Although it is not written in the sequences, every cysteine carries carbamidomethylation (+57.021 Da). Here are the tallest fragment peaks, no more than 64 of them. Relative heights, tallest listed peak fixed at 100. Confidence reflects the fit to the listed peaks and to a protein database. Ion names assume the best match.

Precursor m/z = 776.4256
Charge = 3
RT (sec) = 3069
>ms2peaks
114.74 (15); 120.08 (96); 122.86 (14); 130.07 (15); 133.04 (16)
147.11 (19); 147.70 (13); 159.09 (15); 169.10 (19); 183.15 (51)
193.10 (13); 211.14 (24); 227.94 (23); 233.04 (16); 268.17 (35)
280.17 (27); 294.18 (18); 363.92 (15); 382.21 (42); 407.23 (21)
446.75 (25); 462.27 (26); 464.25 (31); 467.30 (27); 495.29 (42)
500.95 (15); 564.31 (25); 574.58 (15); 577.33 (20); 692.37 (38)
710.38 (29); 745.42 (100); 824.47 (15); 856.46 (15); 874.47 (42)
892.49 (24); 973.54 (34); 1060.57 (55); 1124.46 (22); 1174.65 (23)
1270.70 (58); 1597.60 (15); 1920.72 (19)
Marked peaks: 120.08 -> immonium F; 147.11 -> y1; 169.10 -> internal PA; 183.15 -> internal PL-CO; 211.14 -> internal PL; 268.17 -> b2; 382.21 -> b4; 407.23 -> y3; 464.25 -> y4; 467.30 -> a5; 495.29 -> b5; 564.31 -> b6-H2O; 577.33 -> y5; 692.37 -> b7-H2O; 710.38 -> b7; 745.42 -> y7; 856.46 -> y8-H2O; 874.47 -> y8; 892.49 -> b9-H2O; 973.54 -> y9; 1060.57 -> y10; 1270.70 -> y12
Match: [+26.0157]-LQGGLSQLSFPLSVEPALGPYK (fairly high, 90%)
Mass error: -1.0 ppm | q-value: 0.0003 | Precursor neutral mass: 2326.255 Da | Order taken from the database: L1-Q2, S6-Q7, L8-F10, P11-L12, P16-A17, P20-Y21

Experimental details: Proteolytic enzyme: trypsin. Data acquired on Q Exactive.